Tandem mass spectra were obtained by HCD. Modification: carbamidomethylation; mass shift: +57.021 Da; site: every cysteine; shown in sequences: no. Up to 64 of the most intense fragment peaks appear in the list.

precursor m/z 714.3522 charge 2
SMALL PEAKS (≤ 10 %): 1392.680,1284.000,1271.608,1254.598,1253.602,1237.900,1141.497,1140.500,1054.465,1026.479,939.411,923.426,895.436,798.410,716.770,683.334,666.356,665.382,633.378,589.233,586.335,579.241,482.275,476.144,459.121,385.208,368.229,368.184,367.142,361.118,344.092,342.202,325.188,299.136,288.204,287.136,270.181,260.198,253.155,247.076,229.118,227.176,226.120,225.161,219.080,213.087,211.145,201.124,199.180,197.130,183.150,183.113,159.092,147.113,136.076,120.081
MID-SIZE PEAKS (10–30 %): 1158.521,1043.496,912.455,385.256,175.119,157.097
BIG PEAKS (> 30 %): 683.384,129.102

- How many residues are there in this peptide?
  A total of 12 residues.

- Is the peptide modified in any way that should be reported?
  Yes. Mods: carbamylation on the N-terminus.

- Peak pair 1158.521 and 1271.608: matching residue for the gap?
  The distance between the peaks is 113.087, which fits the residue mass of leucine or isoleucine (L/I), 113.084.

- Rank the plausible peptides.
  (+43.01)-IIDMNDPSNPIR, 0.99

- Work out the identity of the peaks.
  129.102 is a1, 157.097 is b1, 175.119 is y1, 183.150 is int. PI-CO, 201.124 is int. ID-CO, 211.145 is int. PI, 213.087 is int. DP, 219.080 is int. DM-CO, 229.118 is int. ID, 247.076 is int. DM, 270.181 is b2, 288.204 is y2, 299.136 is int. PSN, 325.188 is int. NPI, 361.118 is int. DMN, 368.229 is y3-NH3, 385.208 is b3, 385.256 is y3, 476.144 is int. DMND, 482.275 is y4-NH3, 586.335 is y5, 666.356 is y6-NH3, 683.384 is y6, 798.410 is y7, 895.436 is y8-NH3, 912.455 is y8, 1043.496 is y9, 1140.500 is b10, 1141.497 is y10-NH3, 1158.521 is y10, 1271.608 is y11

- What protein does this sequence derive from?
  Clathrin heavy chain 1 (CLTC, Q00610), residues 52 to 63.

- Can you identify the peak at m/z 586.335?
  The peak at m/z 586.335 belongs to y5, i.e. the last 5 residues (SNPIR), charge 1+.